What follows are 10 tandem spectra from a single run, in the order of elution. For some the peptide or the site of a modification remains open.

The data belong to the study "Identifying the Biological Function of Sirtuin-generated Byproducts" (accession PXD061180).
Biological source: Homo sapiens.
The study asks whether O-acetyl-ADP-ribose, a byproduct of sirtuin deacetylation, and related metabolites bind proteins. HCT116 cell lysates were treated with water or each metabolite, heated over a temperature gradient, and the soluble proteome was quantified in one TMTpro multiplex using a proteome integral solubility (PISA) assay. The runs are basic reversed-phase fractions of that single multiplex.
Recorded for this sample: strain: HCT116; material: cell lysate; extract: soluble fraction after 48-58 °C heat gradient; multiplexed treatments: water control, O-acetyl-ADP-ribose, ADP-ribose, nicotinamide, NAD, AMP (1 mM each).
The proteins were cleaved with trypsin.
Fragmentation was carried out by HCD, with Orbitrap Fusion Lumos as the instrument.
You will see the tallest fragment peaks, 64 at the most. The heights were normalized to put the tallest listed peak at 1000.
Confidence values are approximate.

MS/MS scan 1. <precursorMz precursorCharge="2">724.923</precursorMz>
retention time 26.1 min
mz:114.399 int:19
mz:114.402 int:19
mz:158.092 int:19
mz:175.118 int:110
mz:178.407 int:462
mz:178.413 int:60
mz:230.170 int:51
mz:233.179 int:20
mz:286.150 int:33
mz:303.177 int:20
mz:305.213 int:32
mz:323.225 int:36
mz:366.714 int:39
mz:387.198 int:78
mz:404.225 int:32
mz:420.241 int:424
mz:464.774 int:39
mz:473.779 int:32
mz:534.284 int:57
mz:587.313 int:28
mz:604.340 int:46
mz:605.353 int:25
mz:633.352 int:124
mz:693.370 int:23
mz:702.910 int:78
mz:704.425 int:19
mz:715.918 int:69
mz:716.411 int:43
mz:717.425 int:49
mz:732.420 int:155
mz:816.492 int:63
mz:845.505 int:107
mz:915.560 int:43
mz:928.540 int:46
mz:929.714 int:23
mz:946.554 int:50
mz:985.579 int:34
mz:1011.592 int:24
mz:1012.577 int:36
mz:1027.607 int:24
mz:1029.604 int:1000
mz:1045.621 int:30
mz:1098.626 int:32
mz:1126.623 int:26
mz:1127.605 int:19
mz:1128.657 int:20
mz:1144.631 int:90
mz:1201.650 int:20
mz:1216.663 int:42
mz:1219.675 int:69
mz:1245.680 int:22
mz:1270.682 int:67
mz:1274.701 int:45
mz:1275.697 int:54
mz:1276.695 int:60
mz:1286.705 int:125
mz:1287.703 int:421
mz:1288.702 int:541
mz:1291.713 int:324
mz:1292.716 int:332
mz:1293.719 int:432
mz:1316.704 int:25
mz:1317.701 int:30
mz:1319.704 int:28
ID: (+304.21)-N(+0.98)NVVITVTQR - 99%
Theoretical neutral mass: 1447.8319 Da
Source protein: CD109 antigen (CD109, Q6YHK3)
Neutral mass: 1447.831 Da
Order not shown by the fragments: none
Marked peaks: 158.092 (y1-NH3), 175.118 (y1), 286.150 (y2-NH3), 303.177 (y2), 305.213 (intact tag), 387.198 (y3-NH3), 404.225 (y3), 420.241 (b1), 534.284 (b2), 587.313 (y5-NH3), 604.340 (y5), 605.353 (a3), 633.352 (b3), 704.425 (a4), 715.918 (precursor-H2O(2+)), 716.411 (precursor-NH3(2+)), 717.425 (y6), 732.420 (b4), 816.492 (y7), 845.505 (b5), 915.560 (y8), 928.540 (b6-H2O), 946.554 (b6), 1011.592 (y9-H2O), 1012.577 (y9-NH3), 1027.607 (b7-H2O), 1029.604 (y9), 1045.621 (b7), 1128.657 (b8-H2O)

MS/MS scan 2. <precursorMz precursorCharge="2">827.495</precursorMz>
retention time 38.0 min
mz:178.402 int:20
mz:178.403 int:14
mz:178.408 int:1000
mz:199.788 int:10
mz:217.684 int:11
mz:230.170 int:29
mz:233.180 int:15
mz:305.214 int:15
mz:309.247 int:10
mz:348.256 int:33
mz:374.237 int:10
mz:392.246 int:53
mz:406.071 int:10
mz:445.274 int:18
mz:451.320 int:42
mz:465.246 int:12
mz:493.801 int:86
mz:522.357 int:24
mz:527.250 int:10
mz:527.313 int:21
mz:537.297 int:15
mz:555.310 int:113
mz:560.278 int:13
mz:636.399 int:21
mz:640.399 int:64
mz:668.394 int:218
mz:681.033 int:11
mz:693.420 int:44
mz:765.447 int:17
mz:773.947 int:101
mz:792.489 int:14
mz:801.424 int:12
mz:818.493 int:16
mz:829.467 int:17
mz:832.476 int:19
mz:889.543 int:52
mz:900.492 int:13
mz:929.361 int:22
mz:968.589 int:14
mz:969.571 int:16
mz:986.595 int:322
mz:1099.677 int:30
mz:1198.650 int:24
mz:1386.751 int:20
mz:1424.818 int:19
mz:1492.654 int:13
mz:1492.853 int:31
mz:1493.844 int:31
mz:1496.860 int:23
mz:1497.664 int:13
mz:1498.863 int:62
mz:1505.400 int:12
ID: (+304.21)-SYLPPVGNAK(+304.21) - 99%
Theoretical neutral mass: 1652.9747 Da
Source protein: Rab9 effector protein with kelch motifs (RABEPK, Q7Z6M1)
Neutral mass: 1652.975 Da
Specificity: one end was not made by the enzyme
Order not shown by the fragments: none
Marked peaks: 305.214 (intact tag), 392.246 (b1), 445.274 (y6(2+)), 451.320 (y1), 465.246 (internal PPVGN), 493.801 (y7(2+)), 522.357 (y2), 527.313 (a2), 537.297 (b2-H2O), 555.310 (b2), 636.399 (y3), 640.399 (a3), 668.394 (b3), 693.420 (y4), 765.447 (b4), 792.489 (y5), 818.493 (precursor-H2O(2+)), 889.543 (y6), 969.571 (y7-NH3), 986.595 (y7), 1099.677 (y8)

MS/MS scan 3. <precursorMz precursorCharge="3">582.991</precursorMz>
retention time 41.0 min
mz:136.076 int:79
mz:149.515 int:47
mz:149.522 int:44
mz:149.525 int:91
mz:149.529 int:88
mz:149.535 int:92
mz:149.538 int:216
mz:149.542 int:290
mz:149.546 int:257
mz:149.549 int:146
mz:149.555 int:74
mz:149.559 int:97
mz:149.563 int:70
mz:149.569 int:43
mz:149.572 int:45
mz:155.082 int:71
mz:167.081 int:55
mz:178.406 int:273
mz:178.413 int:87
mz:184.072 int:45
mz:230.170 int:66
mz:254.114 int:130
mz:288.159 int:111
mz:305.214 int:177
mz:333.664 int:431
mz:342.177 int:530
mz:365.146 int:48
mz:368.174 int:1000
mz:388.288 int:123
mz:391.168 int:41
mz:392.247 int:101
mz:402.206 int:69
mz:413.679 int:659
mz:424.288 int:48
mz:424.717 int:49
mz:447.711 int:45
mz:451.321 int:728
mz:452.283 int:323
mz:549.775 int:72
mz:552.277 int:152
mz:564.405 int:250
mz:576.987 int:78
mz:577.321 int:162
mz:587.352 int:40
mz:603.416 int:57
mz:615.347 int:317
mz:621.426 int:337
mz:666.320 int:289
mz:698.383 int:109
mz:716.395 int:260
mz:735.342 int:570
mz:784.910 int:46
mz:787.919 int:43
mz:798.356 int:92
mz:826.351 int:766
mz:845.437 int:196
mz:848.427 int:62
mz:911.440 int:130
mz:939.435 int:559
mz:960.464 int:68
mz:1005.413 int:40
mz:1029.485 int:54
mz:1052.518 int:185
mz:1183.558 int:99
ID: unknown
Neutral mass: 1745.951 Da

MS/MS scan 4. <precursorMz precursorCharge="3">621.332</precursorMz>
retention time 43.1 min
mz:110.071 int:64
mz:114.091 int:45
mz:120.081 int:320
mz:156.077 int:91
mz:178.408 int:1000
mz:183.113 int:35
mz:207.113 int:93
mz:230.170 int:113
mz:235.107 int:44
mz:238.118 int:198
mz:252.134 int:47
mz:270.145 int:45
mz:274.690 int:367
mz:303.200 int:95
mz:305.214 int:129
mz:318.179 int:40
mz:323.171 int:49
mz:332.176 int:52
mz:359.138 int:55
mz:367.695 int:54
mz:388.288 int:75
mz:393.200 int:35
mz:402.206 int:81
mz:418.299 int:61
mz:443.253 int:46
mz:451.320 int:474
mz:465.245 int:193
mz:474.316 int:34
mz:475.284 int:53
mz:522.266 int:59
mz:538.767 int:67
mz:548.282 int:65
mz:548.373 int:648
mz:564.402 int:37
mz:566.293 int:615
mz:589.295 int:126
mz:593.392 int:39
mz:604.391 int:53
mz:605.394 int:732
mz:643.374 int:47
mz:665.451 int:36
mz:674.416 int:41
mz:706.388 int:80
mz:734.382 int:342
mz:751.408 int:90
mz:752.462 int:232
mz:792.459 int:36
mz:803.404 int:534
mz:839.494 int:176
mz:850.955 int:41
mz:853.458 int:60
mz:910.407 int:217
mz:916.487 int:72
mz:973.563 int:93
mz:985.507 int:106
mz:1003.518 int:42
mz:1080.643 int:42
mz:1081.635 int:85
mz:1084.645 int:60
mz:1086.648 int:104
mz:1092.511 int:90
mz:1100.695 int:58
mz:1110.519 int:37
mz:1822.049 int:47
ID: no reliable match
Neutral mass: 1860.974 Da

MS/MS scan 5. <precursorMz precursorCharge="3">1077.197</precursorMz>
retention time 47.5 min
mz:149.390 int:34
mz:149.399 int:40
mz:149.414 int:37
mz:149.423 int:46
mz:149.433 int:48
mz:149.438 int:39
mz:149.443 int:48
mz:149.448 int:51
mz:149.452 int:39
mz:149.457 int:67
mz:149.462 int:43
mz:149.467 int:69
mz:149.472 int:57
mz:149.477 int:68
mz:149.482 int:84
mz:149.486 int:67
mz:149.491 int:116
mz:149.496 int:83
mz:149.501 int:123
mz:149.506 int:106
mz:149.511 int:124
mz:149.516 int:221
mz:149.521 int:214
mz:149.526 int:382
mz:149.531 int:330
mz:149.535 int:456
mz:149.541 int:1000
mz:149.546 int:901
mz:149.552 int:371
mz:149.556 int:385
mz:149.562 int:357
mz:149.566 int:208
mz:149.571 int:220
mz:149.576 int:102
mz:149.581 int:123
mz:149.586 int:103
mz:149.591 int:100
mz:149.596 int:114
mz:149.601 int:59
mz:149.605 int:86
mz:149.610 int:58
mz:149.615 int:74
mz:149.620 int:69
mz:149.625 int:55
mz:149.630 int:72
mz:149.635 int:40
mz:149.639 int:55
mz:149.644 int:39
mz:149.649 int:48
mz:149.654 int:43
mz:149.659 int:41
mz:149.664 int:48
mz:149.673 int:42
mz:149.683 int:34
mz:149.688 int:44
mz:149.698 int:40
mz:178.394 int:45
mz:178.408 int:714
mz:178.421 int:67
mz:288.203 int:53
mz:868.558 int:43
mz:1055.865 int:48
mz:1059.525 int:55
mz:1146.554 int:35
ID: (+304.21)-MK(+304.21)PPAAC(+57.02)AGDM(+15.99)ADAASPC(+57.02)SVVNDLR selected as M+1 - 35%; alternatively (+304.21)-M(+15.99)K(+304.21)PPAAC(+57.02)AGDMADAASPC(+57.02)SVVNDLR selected as M+1 - 20%
The site of the modification is ambiguous.
Neutral mass: 3228.569 Da (M+1 peak)
Marked peaks, taking the likeliest candidate: 288.203 (y2), 868.558 (b2), 1059.525 (y9), 1146.554 (y10)

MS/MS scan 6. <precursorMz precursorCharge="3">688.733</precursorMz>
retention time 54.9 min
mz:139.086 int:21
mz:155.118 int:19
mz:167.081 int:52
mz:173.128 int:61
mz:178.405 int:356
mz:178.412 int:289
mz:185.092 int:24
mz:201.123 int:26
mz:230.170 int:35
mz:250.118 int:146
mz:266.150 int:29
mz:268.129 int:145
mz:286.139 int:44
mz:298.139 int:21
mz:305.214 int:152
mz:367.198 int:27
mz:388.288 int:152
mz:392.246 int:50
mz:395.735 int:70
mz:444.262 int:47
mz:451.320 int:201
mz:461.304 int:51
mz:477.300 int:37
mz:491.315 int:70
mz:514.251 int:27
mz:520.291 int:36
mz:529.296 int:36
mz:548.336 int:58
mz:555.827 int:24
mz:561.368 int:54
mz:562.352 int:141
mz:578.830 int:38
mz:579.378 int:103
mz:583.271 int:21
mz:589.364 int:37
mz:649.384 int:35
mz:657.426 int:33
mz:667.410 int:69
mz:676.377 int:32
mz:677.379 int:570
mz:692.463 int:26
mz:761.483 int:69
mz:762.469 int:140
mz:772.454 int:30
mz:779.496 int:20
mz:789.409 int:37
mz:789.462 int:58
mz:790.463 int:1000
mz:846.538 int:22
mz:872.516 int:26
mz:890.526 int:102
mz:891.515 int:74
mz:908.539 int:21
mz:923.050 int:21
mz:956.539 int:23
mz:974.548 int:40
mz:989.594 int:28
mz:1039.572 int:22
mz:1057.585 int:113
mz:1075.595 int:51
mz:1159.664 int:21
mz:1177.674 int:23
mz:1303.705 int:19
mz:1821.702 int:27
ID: (+304.21)-SVGELPST(-18.01)VESLQK(+304.21) - 70%; alternatively (+304.21)-SVGELPSTVES(-18.01)LQK(+304.21) - 10%; alternatively (+304.21)-SVGELPSTVE(-18.01)SLQK(+304.21) - 5%
The site of the modification is ambiguous.
Source protein: Cytoskeleton-associated protein 4 (CKAP4, Q07065)
Neutral mass: 2063.177 Da
Marked peaks, taking the likeliest candidate: 167.081 (internal PS-H2O), 173.128 (internal SL-CO), 185.092 (internal PS), 201.123 (internal SL), 250.118 (internal PST(-18.01)-H2O), 268.129 (internal PST(-18.01)), 286.139 (internal VGE), 305.214 (intact tag), 367.198 (internal PST(-18.01)V), 392.246 (b1), 451.320 (y1), 491.315 (b2), 548.336 (b3), 561.368 (y2-H2O), 562.352 (y2-NH3), 579.378 (y2), 583.271 (internal PST(-18.01)VES), 649.384 (a4), 677.379 (b4), 692.463 (y3), 761.483 (y4-H2O), 762.469 (y4-NH3), 772.454 (b5-H2O), 779.496 (y4), 790.463 (b5), 890.526 (y5-H2O), 891.515 (y5-NH3), 908.539 (y5), 956.539 (b7-H2O), 974.548 (b7), 989.594 (y6-H2O), 1039.572 (b8-H2O), 1057.585 (b8), 1159.664 (y8-H2O), 1177.674 (y8)

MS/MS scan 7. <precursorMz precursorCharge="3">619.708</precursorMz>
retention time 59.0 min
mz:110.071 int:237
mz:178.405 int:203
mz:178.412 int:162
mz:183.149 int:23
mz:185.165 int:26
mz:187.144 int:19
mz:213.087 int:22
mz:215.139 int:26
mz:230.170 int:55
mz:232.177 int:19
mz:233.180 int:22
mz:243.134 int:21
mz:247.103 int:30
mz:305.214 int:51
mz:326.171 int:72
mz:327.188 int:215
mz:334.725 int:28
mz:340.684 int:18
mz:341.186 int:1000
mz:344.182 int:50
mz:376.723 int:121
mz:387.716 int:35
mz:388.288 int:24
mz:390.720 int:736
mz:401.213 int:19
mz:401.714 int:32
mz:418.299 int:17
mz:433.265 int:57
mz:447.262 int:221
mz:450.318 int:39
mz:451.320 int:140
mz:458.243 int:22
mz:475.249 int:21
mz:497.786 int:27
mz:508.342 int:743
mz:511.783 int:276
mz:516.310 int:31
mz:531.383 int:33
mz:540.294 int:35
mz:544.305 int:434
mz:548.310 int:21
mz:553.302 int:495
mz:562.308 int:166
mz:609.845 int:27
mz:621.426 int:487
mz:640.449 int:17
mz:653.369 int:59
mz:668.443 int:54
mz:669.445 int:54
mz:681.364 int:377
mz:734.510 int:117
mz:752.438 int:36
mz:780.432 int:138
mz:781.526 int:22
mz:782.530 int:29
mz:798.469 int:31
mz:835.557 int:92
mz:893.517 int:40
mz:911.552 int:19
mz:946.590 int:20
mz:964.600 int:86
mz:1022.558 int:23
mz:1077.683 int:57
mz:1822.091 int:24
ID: (+304.21)-QQ(-17.03)HVIETLIGK(+304.21) - 70%
Neutral mass: 1856.102 Da
Marked peaks: 110.071 (Imm-H), 187.144 (internal TL-CO), 215.139 (internal TL), 243.134 (internal IE), 305.214 (intact tag), 326.171 (internal IET-H2O), 341.186 (b3(2+)), 344.182 (internal IET), 390.720 (b4(2+)), 447.262 (b5(2+)), 451.320 (y1), 508.342 (y2), 511.783 (b6(2+)), 516.310 (a2), 544.305 (b2), 553.302 (b7-H2O(2+)), 562.308 (b7(2+)), 609.845 (b8-H2O(2+)), 621.426 (y3), 653.369 (a3), 681.364 (b3), 734.510 (y4), 752.438 (a4), 780.432 (b4), 835.557 (y5), 893.517 (b5), 946.590 (y6-H2O), 964.600 (y6), 1022.558 (b6), 1077.683 (y7)

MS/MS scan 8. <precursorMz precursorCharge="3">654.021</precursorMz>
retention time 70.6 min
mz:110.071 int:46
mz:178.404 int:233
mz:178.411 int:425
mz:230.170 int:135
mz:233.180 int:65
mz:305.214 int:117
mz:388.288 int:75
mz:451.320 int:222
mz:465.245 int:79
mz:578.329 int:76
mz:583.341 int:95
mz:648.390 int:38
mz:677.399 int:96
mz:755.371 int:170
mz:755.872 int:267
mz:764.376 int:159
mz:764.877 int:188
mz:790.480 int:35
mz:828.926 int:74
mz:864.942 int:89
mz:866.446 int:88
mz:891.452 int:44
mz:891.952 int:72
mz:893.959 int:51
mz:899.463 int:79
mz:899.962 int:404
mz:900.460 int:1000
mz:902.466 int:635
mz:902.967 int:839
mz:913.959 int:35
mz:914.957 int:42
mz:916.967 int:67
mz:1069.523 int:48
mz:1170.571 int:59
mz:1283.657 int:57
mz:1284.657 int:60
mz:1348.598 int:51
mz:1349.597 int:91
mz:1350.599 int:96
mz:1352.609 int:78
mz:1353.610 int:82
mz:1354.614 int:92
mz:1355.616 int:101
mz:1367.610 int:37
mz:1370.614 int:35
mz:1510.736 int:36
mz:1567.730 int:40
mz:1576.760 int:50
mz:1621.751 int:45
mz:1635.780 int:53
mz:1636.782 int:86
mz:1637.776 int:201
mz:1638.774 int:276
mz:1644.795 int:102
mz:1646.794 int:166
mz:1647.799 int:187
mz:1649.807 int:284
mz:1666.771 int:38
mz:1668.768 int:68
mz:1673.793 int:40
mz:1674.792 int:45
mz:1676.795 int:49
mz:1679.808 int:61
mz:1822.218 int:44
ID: (+304.21)-C(+57.02)LVLTGFGGYDK(+304.21) and a sodium ion in place of a proton (+21.982 Da), position not fixed by the fragments - 40%
Neutral mass: 1959.041 Da
Marked peaks: 305.214 (intact tag), 451.320 (y1), 465.245 (b1), 578.329 (b2), 677.399 (b3), 790.480 (b4), 1069.523 (y7), 1170.571 (y8), 1283.657 (y9), 1284.657 (y9 13C)

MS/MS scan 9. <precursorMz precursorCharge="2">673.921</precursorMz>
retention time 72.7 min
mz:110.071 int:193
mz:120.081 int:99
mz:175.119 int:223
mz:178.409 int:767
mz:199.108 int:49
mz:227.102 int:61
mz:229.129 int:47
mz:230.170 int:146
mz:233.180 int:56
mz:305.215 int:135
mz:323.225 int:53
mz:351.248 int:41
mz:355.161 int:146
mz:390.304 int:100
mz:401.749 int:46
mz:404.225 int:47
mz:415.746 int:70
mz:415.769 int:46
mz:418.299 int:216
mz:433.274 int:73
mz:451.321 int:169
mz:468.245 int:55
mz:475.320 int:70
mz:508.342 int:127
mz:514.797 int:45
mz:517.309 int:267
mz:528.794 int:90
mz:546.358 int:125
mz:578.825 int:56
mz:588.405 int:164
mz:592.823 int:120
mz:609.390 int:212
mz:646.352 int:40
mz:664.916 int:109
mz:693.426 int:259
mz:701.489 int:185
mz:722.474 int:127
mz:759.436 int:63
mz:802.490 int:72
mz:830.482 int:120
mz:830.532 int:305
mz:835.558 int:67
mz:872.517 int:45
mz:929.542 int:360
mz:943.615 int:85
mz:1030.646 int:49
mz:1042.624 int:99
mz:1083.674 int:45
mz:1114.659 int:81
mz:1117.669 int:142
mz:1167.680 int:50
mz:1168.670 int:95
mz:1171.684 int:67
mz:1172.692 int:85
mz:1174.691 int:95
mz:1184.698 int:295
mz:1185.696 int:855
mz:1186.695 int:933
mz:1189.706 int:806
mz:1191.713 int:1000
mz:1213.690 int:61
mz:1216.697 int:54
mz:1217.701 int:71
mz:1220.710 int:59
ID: (+304.21)-LGLLELSAAR - 99%
Theoretical neutral mass: 1345.8254 Da
Source protein: ATP-dependent 6-phosphofructokinase, platelet type (PFKP, Q01813)
Neutral mass: 1345.827 Da
Specificity: one end was not made by the enzyme
Order not shown by the fragments: none
Marked peaks: 175.119 (y1), 229.129 (y2-NH3), 305.215 (intact tag), 390.304 (a1), 404.225 (y4), 418.299 (b1), 475.320 (b2), 517.309 (y5), 588.405 (b3), 646.352 (y6), 664.916 (precursor-H2O(2+)), 701.489 (b4), 759.436 (y7), 830.532 (b5), 872.517 (y8), 929.542 (y9), 943.615 (b6), 1030.646 (b7), 1083.674 (b8-H2O)

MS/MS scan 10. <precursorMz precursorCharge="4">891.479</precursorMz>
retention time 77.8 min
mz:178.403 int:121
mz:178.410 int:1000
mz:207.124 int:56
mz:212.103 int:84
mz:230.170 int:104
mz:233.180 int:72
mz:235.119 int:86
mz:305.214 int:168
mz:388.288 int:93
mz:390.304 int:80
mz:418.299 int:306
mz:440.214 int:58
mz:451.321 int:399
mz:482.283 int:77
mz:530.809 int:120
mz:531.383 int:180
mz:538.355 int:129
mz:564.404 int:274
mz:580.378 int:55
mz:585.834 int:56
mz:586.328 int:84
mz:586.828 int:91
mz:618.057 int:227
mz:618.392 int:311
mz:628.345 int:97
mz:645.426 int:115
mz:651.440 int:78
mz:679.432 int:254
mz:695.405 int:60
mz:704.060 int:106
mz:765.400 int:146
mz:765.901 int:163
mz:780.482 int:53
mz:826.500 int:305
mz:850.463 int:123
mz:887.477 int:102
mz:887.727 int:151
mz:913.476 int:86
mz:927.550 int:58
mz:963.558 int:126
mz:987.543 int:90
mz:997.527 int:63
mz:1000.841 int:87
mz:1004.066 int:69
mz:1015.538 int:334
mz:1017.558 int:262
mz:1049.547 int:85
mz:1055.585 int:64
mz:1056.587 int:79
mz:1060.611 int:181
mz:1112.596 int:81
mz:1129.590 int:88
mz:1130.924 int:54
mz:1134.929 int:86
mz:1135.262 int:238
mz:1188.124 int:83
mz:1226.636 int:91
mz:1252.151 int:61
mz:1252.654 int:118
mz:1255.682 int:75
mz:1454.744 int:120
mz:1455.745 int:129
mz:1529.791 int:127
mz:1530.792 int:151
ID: (+304.21)-ILNED(-18.01)GSPNLDFK(+304.21)PEDQPHFDIK(+304.21) - 35%; alternatively (+304.21)-ILNE(-18.01)DGSPNLDFK(+304.21)PEDQPHFDIK(+304.21) - 30%; alternatively (+304.21)-ILNEDGS(-18.01)PNLDFK(+304.21)PEDQPHFDIK(+304.21) - 25%
The site of the modification is ambiguous.
Source protein: Neudesin (NENF, Q9UMX5)
Neutral mass: 3561.887 Da
Marked peaks, taking the likeliest candidate: 207.124 (internal PH-CO), 212.103 (internal PN), 235.119 (internal PH), 305.214 (intact tag), 390.304 (a1), 418.299 (b1), 440.214 (internal PNLD), 451.321 (y1), 482.283 (y5(2+)), 530.809 (y6(2+)), 531.383 (b2), 564.404 (y2), 580.378 (internal FK(+304.21)), 585.834 (y7-H2O(2+)), 586.328 (y7-NH3(2+)), 586.828 (y7-NH3(2+) 13C), 645.426 (b3), 679.432 (y3), 695.405 (internal DFK(+304.21)), 765.400 (y10(2+)), 765.901 (y10(2+) 13C), 826.500 (y4), 963.558 (y5), 987.543 (a7), 997.527 (b7-H2O), 1015.538 (b7), 1017.558 (b13(2+)), 1060.611 (y6), 1112.596 (b8), 1188.124 (b16(2+)), 1226.636 (b9), 1252.151 (b17(2+)), 1252.654 (b17(2+) 13C), 1454.744 (b11), 1455.745 (b11 13C), 1529.791 (y10), 1530.792 (y10 13C)